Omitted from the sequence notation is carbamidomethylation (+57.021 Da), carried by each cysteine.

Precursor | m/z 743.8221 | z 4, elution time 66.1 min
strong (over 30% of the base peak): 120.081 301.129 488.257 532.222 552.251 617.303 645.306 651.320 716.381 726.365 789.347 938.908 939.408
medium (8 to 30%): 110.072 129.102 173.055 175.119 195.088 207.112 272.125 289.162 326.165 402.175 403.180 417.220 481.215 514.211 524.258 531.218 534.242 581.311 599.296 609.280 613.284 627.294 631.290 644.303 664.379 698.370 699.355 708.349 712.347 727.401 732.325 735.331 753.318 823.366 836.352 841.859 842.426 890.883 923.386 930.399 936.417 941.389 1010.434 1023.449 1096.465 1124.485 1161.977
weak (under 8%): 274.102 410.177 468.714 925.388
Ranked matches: {"GHGSAAAVGDSADPPHYEETSFGDEAQNR": "99%"}
Error: -0.4 ppm; Cleavages seen: 19 of 28; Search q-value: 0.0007; From protein: Solute carrier family 12 member 1 (Slc12a1, P55014); Location: 25-53; Protein's organism: Mus musculus; Cleavage: one end was not made by the enzyme; Order not fixed by the main ion series: G1-H2, G3-A5, S11-D13, H16-E19
Fragment matches: 110.072 imm(H), 120.081 imm(F), 173.055 internal GD, 175.119 y1, 195.088 b2, 272.125 internal VGD, 274.102 internal DSA, 289.162 y2, 301.129 internal HY, 326.165 b8(2+), 403.180 b10-H2O(2+), 410.177 b5, 417.220 y3, 468.714 y8(2+), 481.215 b6, 488.257 y4, 524.258 a7, 534.242 b7-H2O, 552.251 b7, 599.296 y5-H2O, 617.303 y5, 651.320 b8, 708.349 b9, 732.325 y6, 753.318 internal PPHYEE, 789.347 y7, 823.366 b10, 841.859 y14(2+), 930.399 y16-NH3(2+), 936.417 y8, 938.908 y16(2+), 939.408 y16(2+) M+1, 1023.449 y9, 1096.465 b13, 1124.485 y10

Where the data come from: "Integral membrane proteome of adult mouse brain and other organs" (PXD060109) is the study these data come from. Sample: Mus musculus. Conditions of this sample: genotype: wild type; material: kidney; extract: integral membrane fraction (carbonate-extracted); time: adult. Enzymatic digestion was performed using trypsin.